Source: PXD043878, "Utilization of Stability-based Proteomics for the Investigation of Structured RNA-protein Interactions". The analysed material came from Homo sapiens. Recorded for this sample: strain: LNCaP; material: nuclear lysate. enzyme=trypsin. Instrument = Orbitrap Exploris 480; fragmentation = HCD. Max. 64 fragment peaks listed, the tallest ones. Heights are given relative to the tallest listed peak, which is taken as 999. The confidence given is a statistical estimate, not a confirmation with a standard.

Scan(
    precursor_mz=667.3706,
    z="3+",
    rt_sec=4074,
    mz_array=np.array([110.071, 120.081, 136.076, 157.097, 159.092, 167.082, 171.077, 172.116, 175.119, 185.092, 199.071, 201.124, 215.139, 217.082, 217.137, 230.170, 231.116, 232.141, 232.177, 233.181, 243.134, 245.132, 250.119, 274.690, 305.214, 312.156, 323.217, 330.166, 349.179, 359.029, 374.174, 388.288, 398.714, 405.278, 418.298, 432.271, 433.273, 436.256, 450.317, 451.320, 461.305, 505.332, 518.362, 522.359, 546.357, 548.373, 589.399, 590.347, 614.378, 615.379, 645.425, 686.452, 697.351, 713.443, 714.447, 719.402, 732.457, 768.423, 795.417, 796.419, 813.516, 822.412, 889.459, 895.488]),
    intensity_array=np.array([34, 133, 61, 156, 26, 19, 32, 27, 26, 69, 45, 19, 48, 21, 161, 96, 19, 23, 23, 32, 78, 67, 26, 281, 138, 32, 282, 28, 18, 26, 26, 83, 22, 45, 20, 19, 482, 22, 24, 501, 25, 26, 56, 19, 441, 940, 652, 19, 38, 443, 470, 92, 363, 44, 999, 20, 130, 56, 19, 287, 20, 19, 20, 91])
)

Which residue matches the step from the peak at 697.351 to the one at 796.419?
Delta = 99.068; match: valine (V) (residue mass 99.068).

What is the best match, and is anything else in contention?
(tmtpro)-QIC(triox)VVMLESPPK(tmtpro)
Estimated probability: 90%

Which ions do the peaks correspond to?
  157.097 int. SP-CO
  167.082 int. SP-H2O
  185.092 int. SP
  199.071 int. ES-H2O
  215.139 int. LE-CO
  217.082 int. ES
  217.137 int. ML-CO
  231.116 int. VM
  243.134 int. LE
  245.132 int. ML
  274.690 y2++
  305.214 intact tag
  312.156 int. LES-H2O
  323.217 y3++
  330.166 int. LES
  374.174 int. MLE
  405.278 a1
  433.273 b1
  451.320 y1
  518.362 a2
  546.357 b2
  548.373 y2
  645.425 y3
  697.351 b3
  714.447 y4-H2O
  732.457 y4
  768.423 a4
  796.419 b4
  895.488 b5

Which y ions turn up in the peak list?
y1, y2, y3 and y4.